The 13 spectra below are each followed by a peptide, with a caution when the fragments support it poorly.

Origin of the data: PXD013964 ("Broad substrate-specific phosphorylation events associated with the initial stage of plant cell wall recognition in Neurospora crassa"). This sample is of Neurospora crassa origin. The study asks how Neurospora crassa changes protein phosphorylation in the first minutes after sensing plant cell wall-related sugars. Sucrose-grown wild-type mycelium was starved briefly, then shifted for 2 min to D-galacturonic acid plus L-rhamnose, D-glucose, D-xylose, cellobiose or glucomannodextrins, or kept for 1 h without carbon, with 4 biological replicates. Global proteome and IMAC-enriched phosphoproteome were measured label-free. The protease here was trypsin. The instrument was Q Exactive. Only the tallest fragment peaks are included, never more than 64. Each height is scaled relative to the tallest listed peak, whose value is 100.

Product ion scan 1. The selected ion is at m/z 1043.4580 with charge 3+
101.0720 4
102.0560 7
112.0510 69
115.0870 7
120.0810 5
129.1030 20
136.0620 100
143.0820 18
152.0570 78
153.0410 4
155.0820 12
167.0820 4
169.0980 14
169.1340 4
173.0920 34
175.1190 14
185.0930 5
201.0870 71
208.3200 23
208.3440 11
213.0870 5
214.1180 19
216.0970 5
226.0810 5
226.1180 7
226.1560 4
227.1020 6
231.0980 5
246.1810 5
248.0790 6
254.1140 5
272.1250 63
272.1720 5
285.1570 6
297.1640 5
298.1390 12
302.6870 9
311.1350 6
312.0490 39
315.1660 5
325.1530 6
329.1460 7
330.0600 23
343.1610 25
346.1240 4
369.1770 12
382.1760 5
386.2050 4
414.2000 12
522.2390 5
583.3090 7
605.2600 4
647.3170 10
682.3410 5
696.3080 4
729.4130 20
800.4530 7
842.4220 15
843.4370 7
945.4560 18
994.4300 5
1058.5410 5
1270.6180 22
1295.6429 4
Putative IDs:
1. AEAAAADTEVTNSSNTGS(+79.97)VPDEEAPKEEVK as its M+2 isotope (prob. 0.35)
2. AEAAAADTEVTNSSNT(+79.97)GSVPDEEAPKEEVK as its M+2 isotope (prob. 0.15)
3. AEAAAADTEVTNSS(+79.97)NTGSVPDEEAPKEEVK as its M+2 isotope (prob. 0.10)
4. AEAAAADTEVTNS(+79.97)SNTGSVPDEEAPKEEVK as its M+2 isotope (prob. 0.10)
Too few site-determining ions to place the modification firmly.
Precursor neutral mass: 3127.352 Da (M+2 peak)
What each peak is under the best match:
m/z 102.0560: immonium E
m/z 129.1030: y1-18
m/z 173.0920: a2
m/z 201.0870: b2
m/z 214.1180: int(AAA)
m/z 246.1810: y2
m/z 254.1140: b3-18
m/z 272.1250: b3
m/z 285.1570: int(AAAA)
m/z 298.1390: int(EAP)
m/z 315.1660: a4
m/z 325.1530: b4-18
m/z 329.1460: int(AAAD)
m/z 343.1610: b4
m/z 346.1240: int(DTE)
m/z 386.2050: a5
m/z 414.2000: b5
m/z 583.3090: int(PKEEV)
m/z 729.4130: y6
m/z 800.4530: y7
m/z 1058.5410: y9
m/z 1270.6180: y11

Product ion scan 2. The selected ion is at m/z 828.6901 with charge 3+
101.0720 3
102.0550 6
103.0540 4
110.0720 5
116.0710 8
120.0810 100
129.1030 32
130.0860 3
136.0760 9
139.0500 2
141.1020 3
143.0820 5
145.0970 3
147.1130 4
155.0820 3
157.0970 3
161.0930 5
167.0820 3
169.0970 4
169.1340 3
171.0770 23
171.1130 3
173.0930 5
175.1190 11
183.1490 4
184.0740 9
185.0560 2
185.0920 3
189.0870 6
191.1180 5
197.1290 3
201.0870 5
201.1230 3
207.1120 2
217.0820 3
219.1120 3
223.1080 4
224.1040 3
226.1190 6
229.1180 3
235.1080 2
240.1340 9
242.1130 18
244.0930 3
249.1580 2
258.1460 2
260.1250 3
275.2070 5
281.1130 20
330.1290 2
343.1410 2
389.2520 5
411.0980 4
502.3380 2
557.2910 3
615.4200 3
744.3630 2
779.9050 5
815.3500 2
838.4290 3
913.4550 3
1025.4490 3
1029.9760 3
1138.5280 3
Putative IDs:
1. STAFTDGADDLS(+79.97)DDDFDLLNKK as its M+1 isotope (prob. 0.60)
2. STAFT(+79.97)DGADDLSDDDFDLLNKK as its M+1 isotope (prob. 0.25)
Too few site-determining ions to place the modification firmly.
From protein: DNA topoisomerase 2 (NCU06338, V5IMJ3)
Location: 1432-1453
Precursor neutral mass: 2483.048 Da (M+1 peak)
What each peak is under the best match:
m/z 120.0810: immonium F
m/z 129.1030: y1-18
m/z 130.0860: y1-17
m/z 145.0970: int(TA-28)
m/z 147.1130: y1
m/z 155.0820: int(TA-18)
m/z 161.0930: a2
m/z 171.0770: b2-18
m/z 173.0930: int(TA)
m/z 189.0870: b2
m/z 191.1180: int(AF-28)
m/z 201.1230: int(DL-28)
m/z 217.0820: int(TD)
m/z 219.1120: int(AF)
m/z 229.1180: int(DL)
m/z 242.1130: b3-18
m/z 244.0930: int(DGA)
m/z 260.1250: b3
m/z 275.2070: y2
m/z 389.2520: y3
m/z 502.3380: y4
m/z 615.4200: y5

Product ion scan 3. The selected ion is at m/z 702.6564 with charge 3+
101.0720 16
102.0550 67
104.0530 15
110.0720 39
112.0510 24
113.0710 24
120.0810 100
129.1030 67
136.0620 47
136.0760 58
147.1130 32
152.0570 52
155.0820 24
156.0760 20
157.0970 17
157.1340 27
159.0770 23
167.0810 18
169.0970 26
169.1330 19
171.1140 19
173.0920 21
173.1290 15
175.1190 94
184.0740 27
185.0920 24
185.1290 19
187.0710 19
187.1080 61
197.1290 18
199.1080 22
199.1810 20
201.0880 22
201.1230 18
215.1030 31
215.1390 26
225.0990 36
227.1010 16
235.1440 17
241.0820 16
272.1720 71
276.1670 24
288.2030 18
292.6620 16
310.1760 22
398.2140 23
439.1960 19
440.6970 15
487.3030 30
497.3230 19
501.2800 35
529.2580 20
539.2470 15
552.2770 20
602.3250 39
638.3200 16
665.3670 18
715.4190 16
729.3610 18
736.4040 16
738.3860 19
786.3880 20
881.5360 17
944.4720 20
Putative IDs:
1. SHVDLLAEDSGT(+79.97)PTTPTGAR as its M+1 isotope (prob. 0.50)
2. SHVDLLAEDS(+79.97)GTPTTPTGAR as its M+1 isotope (prob. 0.30)
3. SHVDLLAEDSGTPT(+79.97)TPTGAR as its M+1 isotope (prob. 0.05)
Too few site-determining ions to place the modification firmly.
From protein: Glucan 1, 4-alpha-glucosidase (NCU01509, F5HD64)
Location: 267-286
Precursor neutral mass: 2104.947 Da (M+1 peak)
What each peak is under the best match:
m/z 102.0550: immonium E
m/z 110.0720: immonium H
m/z 175.1190: y1
m/z 225.0990: b2
m/z 292.6620: y6-18^2+
m/z 439.1960: b4
m/z 501.2800: y5
m/z 552.2770: b5
m/z 602.3250: y6
m/z 665.3670: b6
m/z 736.4040: b7

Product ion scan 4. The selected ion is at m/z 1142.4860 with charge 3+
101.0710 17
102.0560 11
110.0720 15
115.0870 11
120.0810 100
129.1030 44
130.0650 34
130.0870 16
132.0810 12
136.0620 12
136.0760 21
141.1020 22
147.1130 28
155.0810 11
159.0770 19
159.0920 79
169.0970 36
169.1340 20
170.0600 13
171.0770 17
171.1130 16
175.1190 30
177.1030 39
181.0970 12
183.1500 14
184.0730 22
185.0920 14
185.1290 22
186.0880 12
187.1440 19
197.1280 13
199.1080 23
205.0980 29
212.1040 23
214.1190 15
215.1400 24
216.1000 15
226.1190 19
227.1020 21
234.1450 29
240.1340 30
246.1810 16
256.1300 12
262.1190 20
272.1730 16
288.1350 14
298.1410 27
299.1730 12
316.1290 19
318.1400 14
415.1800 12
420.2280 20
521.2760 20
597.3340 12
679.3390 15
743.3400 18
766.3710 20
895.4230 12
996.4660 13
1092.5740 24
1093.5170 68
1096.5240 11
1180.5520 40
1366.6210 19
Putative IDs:
1. GFGTS(+79.97)FNSSRTSFDDGNSLWSPTESSATWSK as its M+2 isotope (prob. 0.35)
2. GFGT(+79.97)SFNSSRTSFDDGNSLWSPTESSATWSK as its M+2 isotope (prob. 0.10)
3. GFGTSFNS(+79.97)SRTSFDDGNSLWSPTESSATWSK as its M+2 isotope (prob. 0.10)
4. GFGTSFNSSRTSFDDGNS(+79.97)LWSPTESSATWSK as its M+2 isotope (prob. 0.10)
Too few site-determining ions to place the modification firmly.
Precursor neutral mass: 3424.436 Da (M+2 peak)
What each peak is under the best match:
m/z 102.0560: immonium E
m/z 120.0810: immonium F
m/z 129.1030: y1-18
m/z 130.0870: y1-17
m/z 147.1130: y1
m/z 159.0920: immonium W
m/z 177.1030: a2
m/z 205.0980: b2
m/z 234.1450: y2
m/z 262.1190: b3
m/z 415.1800: int(SPTE)
m/z 420.2280: y3
m/z 521.2760: y4
m/z 679.3390: y6
m/z 766.3710: y7
m/z 895.4230: y8
m/z 996.4660: y9
m/z 1093.5170: y10
m/z 1180.5520: y11
m/z 1366.6210: y12

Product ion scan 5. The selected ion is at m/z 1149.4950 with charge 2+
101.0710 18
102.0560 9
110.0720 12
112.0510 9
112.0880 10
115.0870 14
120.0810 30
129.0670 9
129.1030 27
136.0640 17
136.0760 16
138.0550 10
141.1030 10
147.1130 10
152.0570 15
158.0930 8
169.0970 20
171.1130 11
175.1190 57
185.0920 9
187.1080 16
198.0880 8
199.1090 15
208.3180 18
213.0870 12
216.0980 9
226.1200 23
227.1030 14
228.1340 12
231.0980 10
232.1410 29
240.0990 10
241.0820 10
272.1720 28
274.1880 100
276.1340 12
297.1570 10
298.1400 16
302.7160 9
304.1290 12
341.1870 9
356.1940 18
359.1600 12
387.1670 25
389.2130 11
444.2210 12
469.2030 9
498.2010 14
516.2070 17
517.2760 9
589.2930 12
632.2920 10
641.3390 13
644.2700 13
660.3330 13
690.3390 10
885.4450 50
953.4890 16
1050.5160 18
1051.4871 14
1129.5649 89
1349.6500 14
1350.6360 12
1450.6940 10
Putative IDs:
1. S(+79.97)SFTEQSTGYPFPQAAEDVR as its M+1 isotope (prob. 0.35)
2. SSFTEQS(+79.97)TGYPFPQAAEDVR as its M+1 isotope (prob. 0.30)
3. SSFT(+79.97)EQSTGYPFPQAAEDVR as its M+1 isotope (prob. 0.20)
4. SS(+79.97)FTEQSTGYPFPQAAEDVR as its M+1 isotope (prob. 0.10)
Too few site-determining ions to place the modification firmly.
From protein: Folliculin-interacting protein N-terminal domain-containing protein (NCU07707, Q7S9J9)
Location: 304-323
Precursor neutral mass: 2296.975 Da (M+1 peak)
What each peak is under the best match:
m/z 101.0710: immonium Q
m/z 102.0560: immonium E
m/z 112.0880: immonium R-17
m/z 120.0810: immonium F
m/z 136.0760: immonium Y
m/z 158.0930: y1-17
m/z 175.1190: y1
m/z 274.1880: y2
m/z 297.1570: int(PQA)
m/z 304.1290: b3-98
m/z 389.2130: y3
m/z 444.2210: int(FPQA)
m/z 589.2930: y5
m/z 660.3330: y6
m/z 885.4450: y8
m/z 1129.5649: y10
m/z 1349.6500: y12
m/z 1450.6940: y13

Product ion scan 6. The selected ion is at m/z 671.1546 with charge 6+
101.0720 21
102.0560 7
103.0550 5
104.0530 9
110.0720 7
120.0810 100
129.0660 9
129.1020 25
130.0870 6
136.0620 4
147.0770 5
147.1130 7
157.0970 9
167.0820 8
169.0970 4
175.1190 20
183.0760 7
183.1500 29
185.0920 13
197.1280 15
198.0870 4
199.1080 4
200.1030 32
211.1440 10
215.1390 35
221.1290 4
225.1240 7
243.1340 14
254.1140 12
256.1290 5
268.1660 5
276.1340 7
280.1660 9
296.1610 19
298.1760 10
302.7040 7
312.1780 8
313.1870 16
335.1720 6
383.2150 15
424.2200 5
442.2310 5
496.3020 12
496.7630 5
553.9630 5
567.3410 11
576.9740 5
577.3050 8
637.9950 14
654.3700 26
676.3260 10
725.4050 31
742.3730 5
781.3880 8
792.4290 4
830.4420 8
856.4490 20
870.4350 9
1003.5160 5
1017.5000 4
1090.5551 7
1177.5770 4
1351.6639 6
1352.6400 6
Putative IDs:
1. EIAQPTGDKTAAQFSVS(+79.97)PSTFQSPISSSSFMASALAHR as its M+2 isotope (prob. 0.35)
2. EIAQPTGDKTAAQFSVSPSTFQS(+79.97)PISSSSFMASALAHR as its M+2 isotope (prob. 0.25)
3. EIAQPTGDKTAAQFS(+79.97)VSPSTFQSPISSSSFMASALAHR as its M+2 isotope (prob. 0.10)
4. EIAQPTGDKTAAQFSVSPS(+79.97)TFQSPISSSSFMASALAHR as its M+2 isotope (prob. 0.05)
Too few site-determining ions to place the modification firmly.
Precursor neutral mass: 4020.884 Da (M+2 peak)
What each peak is under the best match:
m/z 101.0720: immonium Q
m/z 102.0560: a1
m/z 104.0530: immonium M
m/z 110.0720: immonium H
m/z 120.0810: immonium F
m/z 157.0970: int(PS-28)
m/z 167.0820: int(PS-18)
m/z 175.1190: y1
m/z 183.1500: int(PI-28)
m/z 185.0920: int(PS)
m/z 199.1080: int(PT)
m/z 200.1030: int(AQ)
m/z 211.1440: int(PI)
m/z 215.1390: a2
m/z 225.1240: b2-18
m/z 243.1340: b2
m/z 256.1290: int(PTG)
m/z 276.1340: int(QF)
m/z 280.1660: int(SPI-18)
m/z 296.1610: b3-18
m/z 298.1760: int(SPI)
m/z 312.1780: y2
m/z 313.1870: int(IAQ)
m/z 335.1720: y9^3+
m/z 383.2150: y3
m/z 424.2200: b4-18
m/z 442.2310: b4
m/z 496.3020: y4
m/z 567.3410: y5
m/z 654.3700: y6
m/z 676.3260: y13^2+
m/z 725.4050: y7
m/z 781.3880: y15^2+
m/z 856.4490: y8
m/z 1003.5160: y9
m/z 1090.5551: y10
m/z 1177.5770: y11

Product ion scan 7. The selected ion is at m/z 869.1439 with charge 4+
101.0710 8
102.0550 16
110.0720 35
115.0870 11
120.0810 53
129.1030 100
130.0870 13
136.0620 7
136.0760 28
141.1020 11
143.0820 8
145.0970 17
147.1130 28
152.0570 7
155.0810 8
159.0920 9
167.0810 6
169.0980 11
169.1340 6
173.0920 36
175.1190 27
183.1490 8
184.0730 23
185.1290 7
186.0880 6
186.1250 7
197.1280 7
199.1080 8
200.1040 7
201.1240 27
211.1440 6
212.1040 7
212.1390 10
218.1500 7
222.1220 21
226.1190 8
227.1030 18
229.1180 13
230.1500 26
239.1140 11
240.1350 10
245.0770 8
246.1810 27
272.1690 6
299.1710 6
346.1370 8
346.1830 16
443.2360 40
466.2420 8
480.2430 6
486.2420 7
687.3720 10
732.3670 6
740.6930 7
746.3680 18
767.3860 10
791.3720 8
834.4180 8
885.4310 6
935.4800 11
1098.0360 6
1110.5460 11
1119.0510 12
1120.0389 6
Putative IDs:
1. TKSFEGY(+79.97)LNFLGDTHTPEASPEHSDTLGDVK as its M+1 isotope (prob. 0.25)
2. TKS(+79.97)FEGYLNFLGDTHTPEASPEHSDTLGDVK as its M+1 isotope (prob. 0.20)
3. TKSFEGYLNFLGDTHT(+79.97)PEASPEHSDTLGDVK as its M+1 isotope (prob. 0.05)
Too few site-determining ions to place the modification firmly.
Precursor neutral mass: 3472.546 Da (M+1 peak)
What each peak is under the best match:
m/z 102.0550: immonium E
m/z 110.0720: immonium H
m/z 120.0810: immonium F
m/z 129.1030: y1-18
m/z 130.0870: y1-17
m/z 136.0760: immonium Y
m/z 147.1130: y1
m/z 159.0920: b3^2+
m/z 212.1390: b2-18
m/z 230.1500: b2
m/z 246.1810: y2
m/z 299.1710: b3-18
m/z 486.2420: y9^2+
m/z 791.3720: y15^2+
m/z 834.4180: y8

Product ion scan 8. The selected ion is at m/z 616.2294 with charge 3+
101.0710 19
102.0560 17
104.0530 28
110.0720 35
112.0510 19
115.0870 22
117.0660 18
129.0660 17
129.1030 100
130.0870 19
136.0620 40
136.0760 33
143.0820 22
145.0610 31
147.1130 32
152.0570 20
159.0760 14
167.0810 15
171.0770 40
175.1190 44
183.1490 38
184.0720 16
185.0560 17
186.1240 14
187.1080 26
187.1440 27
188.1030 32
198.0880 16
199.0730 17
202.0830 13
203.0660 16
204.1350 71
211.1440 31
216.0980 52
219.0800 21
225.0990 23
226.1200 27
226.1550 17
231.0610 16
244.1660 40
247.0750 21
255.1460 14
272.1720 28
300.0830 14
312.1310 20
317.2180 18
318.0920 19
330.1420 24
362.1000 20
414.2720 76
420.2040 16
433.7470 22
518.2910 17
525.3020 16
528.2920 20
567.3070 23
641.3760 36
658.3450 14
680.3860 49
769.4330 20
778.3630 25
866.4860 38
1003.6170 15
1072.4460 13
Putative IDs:
1. NTDMDVDS(+79.97)DDDEPLGK as its M+1 isotope (prob. 0.90)
Mods: phosphorylation on S8
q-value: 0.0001
From protein: DNA topoisomerase I (NCU09118, V5IQ16)
Location: 126-141
Precursor neutral mass: 1845.666 Da (M+1 peak)
What each peak is:
m/z 102.0560: immonium E
m/z 104.0530: immonium M
m/z 129.1030: y1-18
m/z 130.0870: y1-17
m/z 147.1130: y1
m/z 186.1240: y2-18
m/z 187.1080: y2-17
m/z 188.1030: a2
m/z 198.0880: b2-18
m/z 199.0730: b2-17
m/z 204.1350: y2
m/z 216.0980: b2
m/z 317.2180: y3
m/z 362.1000: int(DMD)
m/z 414.2720: y4
m/z 525.3020: y5-18
m/z 658.3450: y6
m/z 1072.4460: y10-98

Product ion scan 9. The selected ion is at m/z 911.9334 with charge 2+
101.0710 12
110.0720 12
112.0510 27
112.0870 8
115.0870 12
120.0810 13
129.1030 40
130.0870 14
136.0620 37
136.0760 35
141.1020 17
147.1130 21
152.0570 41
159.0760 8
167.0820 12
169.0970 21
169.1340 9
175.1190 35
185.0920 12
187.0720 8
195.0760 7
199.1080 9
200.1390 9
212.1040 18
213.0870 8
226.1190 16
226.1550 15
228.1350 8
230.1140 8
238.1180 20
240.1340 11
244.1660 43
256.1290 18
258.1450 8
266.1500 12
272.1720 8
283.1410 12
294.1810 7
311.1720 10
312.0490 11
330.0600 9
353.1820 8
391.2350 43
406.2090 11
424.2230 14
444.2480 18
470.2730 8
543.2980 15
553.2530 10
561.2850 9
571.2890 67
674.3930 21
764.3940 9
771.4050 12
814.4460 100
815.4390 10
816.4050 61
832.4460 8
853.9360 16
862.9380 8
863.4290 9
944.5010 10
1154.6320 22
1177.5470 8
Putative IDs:
1. PTGMT(+79.97)TPLKPSAPAMSR (prob. 0.50)
2. PTGMTT(+79.97)PLKPSAPAMSR (prob. 0.35)
Too few site-determining ions to place the modification firmly.
From protein: Uncharacterized protein (NCU06851, Q1K8K3)
Location: 483-499
Precursor neutral mass: 1821.852 Da
What each peak is under the best match:
m/z 112.0870: immonium R-17
m/z 175.1190: y1
m/z 199.1080: b2
m/z 228.1350: a3
m/z 238.1180: b3-18
m/z 256.1290: b3
m/z 561.2850: y5
m/z 816.4050: y8
m/z 862.9380: parent-98^2+
m/z 944.5010: y9
m/z 1154.6320: y11

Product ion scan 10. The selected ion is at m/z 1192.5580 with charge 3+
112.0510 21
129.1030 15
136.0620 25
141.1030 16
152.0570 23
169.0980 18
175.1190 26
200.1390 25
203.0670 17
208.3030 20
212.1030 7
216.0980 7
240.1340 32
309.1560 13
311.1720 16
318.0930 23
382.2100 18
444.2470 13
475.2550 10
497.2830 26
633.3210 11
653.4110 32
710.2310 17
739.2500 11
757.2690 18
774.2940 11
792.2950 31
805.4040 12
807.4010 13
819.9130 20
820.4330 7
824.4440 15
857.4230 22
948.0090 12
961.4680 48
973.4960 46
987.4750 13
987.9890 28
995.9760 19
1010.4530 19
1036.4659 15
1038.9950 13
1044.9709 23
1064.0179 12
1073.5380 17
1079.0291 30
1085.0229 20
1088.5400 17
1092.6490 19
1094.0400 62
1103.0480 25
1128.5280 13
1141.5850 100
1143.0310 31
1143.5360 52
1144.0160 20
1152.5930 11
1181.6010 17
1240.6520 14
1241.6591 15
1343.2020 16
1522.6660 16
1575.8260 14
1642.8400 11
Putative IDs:
1. SDDSTTNAPAAAAAS(+79.97)PTPAAEKEVVPAPATTQAGEAK as its M+2 isotope (prob. 0.35)
2. SDDSTTNAPAAAAASPT(+79.97)PAAEKEVVPAPATTQAGEAK as its M+2 isotope (prob. 0.25)
Too few site-determining ions to place the modification firmly.
Precursor neutral mass: 3574.652 Da (M+2 peak)
What each peak is under the best match:
m/z 129.1030: y1-18
m/z 200.1390: y2-18
m/z 203.0670: b2
m/z 240.1340: int(APA)
m/z 311.1720: int(APAA)
m/z 318.0930: b3
m/z 382.2100: int(PAAAA)
m/z 475.2550: y5
m/z 774.2940: b8-18
m/z 792.2950: b8
m/z 805.4040: y8
m/z 973.4960: y10
m/z 1141.5850: y12
m/z 1240.6520: y13
m/z 1241.6591: y13 iso1

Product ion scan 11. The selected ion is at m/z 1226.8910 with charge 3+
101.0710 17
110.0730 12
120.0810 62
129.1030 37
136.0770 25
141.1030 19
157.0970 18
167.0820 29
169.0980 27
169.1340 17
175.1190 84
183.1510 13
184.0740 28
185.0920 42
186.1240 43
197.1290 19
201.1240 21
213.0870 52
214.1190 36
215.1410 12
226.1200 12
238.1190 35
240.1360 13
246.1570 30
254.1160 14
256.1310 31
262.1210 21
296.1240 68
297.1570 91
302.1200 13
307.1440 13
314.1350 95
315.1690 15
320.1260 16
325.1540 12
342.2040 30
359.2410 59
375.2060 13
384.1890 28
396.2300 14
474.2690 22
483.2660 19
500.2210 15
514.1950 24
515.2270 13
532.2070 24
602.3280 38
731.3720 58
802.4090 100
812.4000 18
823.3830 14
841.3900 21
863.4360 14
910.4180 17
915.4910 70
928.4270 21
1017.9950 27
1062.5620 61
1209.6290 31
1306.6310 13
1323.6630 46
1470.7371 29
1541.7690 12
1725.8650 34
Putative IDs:
1. NVTMS(+79.97)PTQSPAQVPDTMSPSAFNFFLAEQDLAR as its M+1 isotope (prob. 0.60)
2. NVTMSPTQS(+79.97)PAQVPDTMSPSAFNFFLAEQDLAR as its M+1 isotope (prob. 0.15)
3. NVTMSPTQSPAQVPDTMS(+79.97)PSAFNFFLAEQDLAR as its M+1 isotope (prob. 0.10)
4. NVTMS(+79.97)PTQSPAQ(+0.98)VPDTMSPSAFNFFLAEQDLAR (prob. 0.05)
From protein: non-specific serine/threonine protein kinase (stk-57, V5IM78)
Location: 362-394
Precursor neutral mass: 3677.651 Da (M+1 peak)
What each peak is under the best match:
m/z 101.0710: immonium Q
m/z 120.0810: immonium F
m/z 141.1030: int(PA-28)
m/z 157.0970: int(SP-28)
m/z 167.0820: int(SP-18)
m/z 169.0980: int(PA)
m/z 169.1340: int(VP-28)
m/z 175.1190: y1
m/z 185.0920: int(SP)
m/z 186.1240: a2
m/z 197.1290: int(VP)
m/z 201.1240: int(VT)
m/z 213.0870: int(PD)
m/z 214.1190: b2
m/z 238.1190: int(SPA-18)
m/z 246.1570: y2
m/z 256.1310: int(SPA)
m/z 262.1210: int(FN)
m/z 296.1240: int(PDT-18)
m/z 297.1570: b3-18
m/z 302.1200: int(TMS-18)
m/z 314.1350: int(PDT)
m/z 315.1690: b3
m/z 320.1260: int(TMS)
m/z 359.2410: y3
m/z 384.1890: int(QSPA)
m/z 474.2690: y4
m/z 515.2270: b5-98
m/z 532.2070: int(PDTMS)
m/z 602.3280: y5
m/z 731.3720: y6
m/z 802.4090: y7
m/z 841.3900: b8-98
m/z 863.4360: y15^2+
m/z 915.4910: y8
m/z 928.4270: b9-98
m/z 1062.5620: y9
m/z 1209.6290: y10
m/z 1323.6630: y11
m/z 1470.7371: y12
m/z 1541.7690: y13
m/z 1725.8650: y15

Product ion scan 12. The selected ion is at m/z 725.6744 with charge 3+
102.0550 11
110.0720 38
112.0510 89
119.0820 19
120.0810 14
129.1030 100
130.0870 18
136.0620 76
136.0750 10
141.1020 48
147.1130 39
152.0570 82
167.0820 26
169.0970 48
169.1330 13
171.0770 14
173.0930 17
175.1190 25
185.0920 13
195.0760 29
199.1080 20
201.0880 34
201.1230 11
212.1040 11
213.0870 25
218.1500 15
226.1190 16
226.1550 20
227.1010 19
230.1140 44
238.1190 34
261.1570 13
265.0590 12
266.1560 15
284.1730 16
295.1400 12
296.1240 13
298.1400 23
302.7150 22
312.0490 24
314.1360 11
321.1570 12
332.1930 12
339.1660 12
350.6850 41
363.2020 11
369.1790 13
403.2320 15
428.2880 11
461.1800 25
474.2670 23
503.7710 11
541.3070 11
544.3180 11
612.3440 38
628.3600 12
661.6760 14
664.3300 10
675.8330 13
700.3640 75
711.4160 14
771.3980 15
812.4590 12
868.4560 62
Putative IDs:
1. AETPS(+79.97)PVSTPASTPAPEAAAGGK as its M+1 isotope (prob. 0.35)
2. AET(+79.97)PSPVSTPASTPAPEAAAGGK as its M+1 isotope (prob. 0.20)
3. AETPSPVSTPAST(+79.97)PAPEAAAGGK as its M+1 isotope (prob. 0.15)
4. AETPSPVST(+79.97)PASTPAPEAAAGGK as its M+1 isotope (prob. 0.10)
Too few site-determining ions to place the modification firmly.
Precursor neutral mass: 2174.001 Da (M+1 peak)
What each peak is under the best match:
m/z 102.0550: immonium E
m/z 129.1030: y1-18
m/z 130.0870: y1-17
m/z 147.1130: y1
m/z 173.0930: a2
m/z 201.0880: b2
m/z 261.1570: y3
m/z 298.1400: int(APE)
m/z 332.1930: y4
m/z 350.6850: y8^2+
m/z 369.1790: int(APEA)
m/z 403.2320: y5
m/z 461.1800: int(PS(+79.97)PV)
m/z 474.2670: y6
m/z 664.3300: b7-98
m/z 700.3640: y8
m/z 771.3980: y9
m/z 868.4560: y10

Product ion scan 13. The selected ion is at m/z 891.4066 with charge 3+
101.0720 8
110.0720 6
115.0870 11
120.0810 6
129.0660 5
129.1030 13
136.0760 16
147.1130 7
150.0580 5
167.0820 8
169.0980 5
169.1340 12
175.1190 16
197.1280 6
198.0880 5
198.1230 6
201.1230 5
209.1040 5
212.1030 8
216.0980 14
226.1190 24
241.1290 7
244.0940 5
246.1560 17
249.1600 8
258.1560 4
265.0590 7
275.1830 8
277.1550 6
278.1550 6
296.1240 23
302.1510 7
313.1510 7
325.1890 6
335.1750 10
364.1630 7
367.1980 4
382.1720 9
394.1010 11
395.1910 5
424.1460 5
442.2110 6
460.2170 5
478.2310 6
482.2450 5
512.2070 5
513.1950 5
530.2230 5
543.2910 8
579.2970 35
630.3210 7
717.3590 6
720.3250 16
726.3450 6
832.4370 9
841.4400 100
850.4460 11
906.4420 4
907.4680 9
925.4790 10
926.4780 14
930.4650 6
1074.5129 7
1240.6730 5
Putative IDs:
1. QSSSSAPVPQSS(+79.97)PSQTQTNLPFGMK as its M+1 isotope (prob. 0.30)
2. QSSSS(+79.97)APVPQSSPSQTQTNLPFGMK as its M+1 isotope (prob. 0.20)
3. QSS(+79.97)SSAPVPQSSPSQTQTNLPFGMK as its M+1 isotope (prob. 0.10)
4. QSSS(+79.97)SAPVPQSSPSQTQTNLPFGMK as its M+1 isotope (prob. 0.05)
Too few site-determining ions to place the modification firmly.
Precursor neutral mass: 2671.198 Da (M+1 peak)
What each peak is under the best match:
m/z 101.0720: a1
m/z 120.0810: immonium F
m/z 129.1030: y1-18
m/z 147.1130: y1
m/z 198.0880: b2-18
m/z 216.0980: b2
m/z 278.1550: y2
m/z 335.1750: y3
m/z 482.2450: y4
m/z 530.2230: b6-18
m/z 579.2970: y5
m/z 726.3450: b8-18
m/z 907.4680: y8